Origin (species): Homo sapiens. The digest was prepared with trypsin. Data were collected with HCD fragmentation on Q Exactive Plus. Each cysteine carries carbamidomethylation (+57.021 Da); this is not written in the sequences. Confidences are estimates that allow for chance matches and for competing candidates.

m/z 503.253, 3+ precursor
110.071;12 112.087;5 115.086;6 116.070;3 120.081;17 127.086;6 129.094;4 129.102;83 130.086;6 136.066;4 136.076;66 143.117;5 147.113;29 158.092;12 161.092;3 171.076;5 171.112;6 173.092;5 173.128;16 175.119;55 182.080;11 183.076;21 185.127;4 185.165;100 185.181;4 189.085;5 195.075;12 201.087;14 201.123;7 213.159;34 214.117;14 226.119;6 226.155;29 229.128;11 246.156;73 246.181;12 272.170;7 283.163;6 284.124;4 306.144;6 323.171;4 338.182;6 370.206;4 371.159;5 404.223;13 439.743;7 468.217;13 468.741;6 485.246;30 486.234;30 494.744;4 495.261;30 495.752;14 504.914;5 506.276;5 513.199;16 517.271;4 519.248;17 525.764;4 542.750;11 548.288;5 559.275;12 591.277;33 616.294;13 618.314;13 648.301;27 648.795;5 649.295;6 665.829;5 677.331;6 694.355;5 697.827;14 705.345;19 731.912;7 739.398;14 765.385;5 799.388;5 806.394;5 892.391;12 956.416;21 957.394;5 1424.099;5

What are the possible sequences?
- IVNPKGEEKPSM[+15.9949]Y	confident, 99%

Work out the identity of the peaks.
Imm-Y 136.076
y1 182.080
a2 185.165
b2 213.159
y4 513.199
y9++ 542.750
y10-CH4SO++ 559.275
y10++ 591.277
y11-CH4SO++ 616.294
y11++ 648.301
y12-CH4SO++ 665.829
y12++ 697.827

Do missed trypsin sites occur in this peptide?
Yes, 1; the enzyme did not cut after K5.